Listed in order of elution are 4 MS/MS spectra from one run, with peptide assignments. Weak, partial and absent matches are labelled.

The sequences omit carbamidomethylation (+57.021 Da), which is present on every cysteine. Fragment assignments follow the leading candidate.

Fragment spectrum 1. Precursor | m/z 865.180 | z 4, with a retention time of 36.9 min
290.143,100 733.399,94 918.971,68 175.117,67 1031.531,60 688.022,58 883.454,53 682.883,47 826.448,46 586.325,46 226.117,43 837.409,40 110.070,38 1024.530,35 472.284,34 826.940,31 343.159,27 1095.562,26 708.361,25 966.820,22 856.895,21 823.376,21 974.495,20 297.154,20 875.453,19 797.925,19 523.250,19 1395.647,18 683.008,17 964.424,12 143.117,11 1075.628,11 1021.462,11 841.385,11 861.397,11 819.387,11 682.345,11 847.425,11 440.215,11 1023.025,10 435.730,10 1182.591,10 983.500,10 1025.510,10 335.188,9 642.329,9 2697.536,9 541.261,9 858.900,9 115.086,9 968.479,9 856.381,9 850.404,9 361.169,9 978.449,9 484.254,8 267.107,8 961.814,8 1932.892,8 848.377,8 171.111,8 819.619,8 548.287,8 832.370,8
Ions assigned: y1+ +R = 175.117 | y2+ +D = 290.143 | y12++ = 682.883 | y13++ +T = 733.399 | y14++ +E = 797.925 | y16++ +NG = 883.454 | y17++ +A = 918.971 | y19++ +PQ = 1031.531 | y19+++ = 688.022 | y28+++ = 966.820 | y32+++ = 1095.562 | b4+ = 361.169 | b15+ = 1395.647 | y18-NH3++ = 974.495 | y19-NH3++ = 1023.025 | b4-H2O+ = 343.159 | b5-H2O+ = 440.215 | b6-H2O+ = 541.261 | internal-GL-CO = 143.117 | internal-GL = 171.111 | internal-PQ = 226.117 | internal-PQA = 297.154
Best match: TASTPTPPQTGGGLEPQANGETPQVAVIVRPDDR via the M+1 peak 75%; alternatively TASTPTPPQ[Deamidated]TGGGLEPQANGETPQVAVIVRPDDR 10%
The 1 Da shift has two readings: isotope or deamidation.

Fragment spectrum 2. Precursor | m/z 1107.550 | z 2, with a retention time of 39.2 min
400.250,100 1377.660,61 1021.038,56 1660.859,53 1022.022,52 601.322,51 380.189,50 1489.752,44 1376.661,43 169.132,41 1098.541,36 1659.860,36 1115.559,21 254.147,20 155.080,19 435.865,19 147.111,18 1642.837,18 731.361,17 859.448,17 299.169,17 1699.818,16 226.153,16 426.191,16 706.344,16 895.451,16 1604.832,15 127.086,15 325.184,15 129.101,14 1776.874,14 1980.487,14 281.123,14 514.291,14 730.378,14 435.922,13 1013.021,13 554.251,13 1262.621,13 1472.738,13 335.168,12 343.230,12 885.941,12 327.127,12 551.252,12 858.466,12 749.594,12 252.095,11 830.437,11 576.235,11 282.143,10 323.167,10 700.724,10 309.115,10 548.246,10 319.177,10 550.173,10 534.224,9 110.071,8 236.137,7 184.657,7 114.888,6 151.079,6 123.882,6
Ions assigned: y1+ +K = 147.111 | y3+ +PV = 343.230 | y4+ +G = 400.250 | y5+ +N = 514.291 | y6+ +S = 601.322 | y7+ +E = 730.378 | y8+ +K = 858.466 | y10+ +EQ = 1115.559 | y11+ +F = 1262.621 | y12+ +N = 1376.661 | y13+ +I = 1489.752 | y15+ +GI = 1659.860 | y15++ = 830.437 | y19++ = 1021.038 | b4+ = 327.127 | b5+ +V = 426.191 | b6+ +Q = 554.251 | b11+ = 1098.541 | b16+ = 1699.818 | y1-H2O+ = 129.101 | y13-NH3+ = 1472.738 | y15-NH3+ = 1642.837 | y16-NH3++ = 885.941 | b4-H2O+ = 309.115 | b8-H2O+ = 706.344 | internal-GP-CO = 127.086 | internal-GP = 155.080 | internal-GPV = 254.147 | internal-QGI = 299.169 | internal-PVQ = 325.184 | y12+ iso1 = 1377.660 | y15+ iso1 = 1660.859
Best match: GDGPVQGIINFEQKESNGPVK via the M+1 peak 90%
Share of listed intensity explained: 63%
Order not shown by the fragments: G1-D2, G3-P4, G7-I8, E12-Q13, P19-V20

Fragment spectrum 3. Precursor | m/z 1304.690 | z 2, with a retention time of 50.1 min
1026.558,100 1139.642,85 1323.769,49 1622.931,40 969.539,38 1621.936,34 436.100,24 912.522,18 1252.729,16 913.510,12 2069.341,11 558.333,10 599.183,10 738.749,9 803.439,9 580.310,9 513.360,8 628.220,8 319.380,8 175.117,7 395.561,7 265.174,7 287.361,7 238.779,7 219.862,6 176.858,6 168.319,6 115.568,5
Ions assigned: y1+ +R = 175.117 | y5+ = 558.333 | y9+ = 912.522 | y10+ +G = 969.539 | y11+ +G = 1026.558 | y12+ +L = 1139.642 | y13+ +I = 1252.729 | y14+ +A = 1323.769 | y18+ = 1621.936 | y18+ iso1 = 1622.931
Best match: GMGSGQLQNLGAAVAILGGPGTVQGVVR via the M+1 peak 35%; alternatively GMGSGQLQN[Deamidated]LGAAVAILGGPGTVQGVVR 25%; alternatively GMGSGQLQ[Deamidated]NLGAAVAILGGPGTVQGVVR 15%; alternatively GMGSGQ[Deamidated]LQNLGAAVAILGGPGTVQGVVR 15%

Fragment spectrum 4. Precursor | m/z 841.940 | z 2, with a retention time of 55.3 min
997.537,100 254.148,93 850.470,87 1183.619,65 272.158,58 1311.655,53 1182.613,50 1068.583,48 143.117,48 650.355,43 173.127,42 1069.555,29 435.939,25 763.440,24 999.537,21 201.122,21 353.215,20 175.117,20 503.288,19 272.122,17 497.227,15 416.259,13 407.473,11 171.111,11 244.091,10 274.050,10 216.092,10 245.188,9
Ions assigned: y1+ +R = 175.117 | y4+ +AAV = 416.259 | y5+ +S = 503.288 | y6+ +F = 650.355 | y7+ +L = 763.440 | y8+ +S = 850.470 | y9+ +F = 997.537 | y10+ +A = 1068.583 | y11+ +N = 1182.613 | y12+ +E = 1311.655 | b2+ +GI = 171.111 | b3+ +T = 272.158 | b3-H2O+ = 254.148 | b4-H2O+ = 353.215 | a2+ = 143.117 | internal-TV-CO = 173.127 | internal-TV = 201.122 | internal-EN = 244.091 | y11+ iso1 = 1183.619
Best match: GITVENAFSLFSAAVR via the M+1 peak 90%
Share of listed intensity explained: 85%
Order not shown by the fragments: G1-I2, A13-V15

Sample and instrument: The sample comes from Homo sapiens. Digestion protease: trypsin. Fragmentation was done with HCD.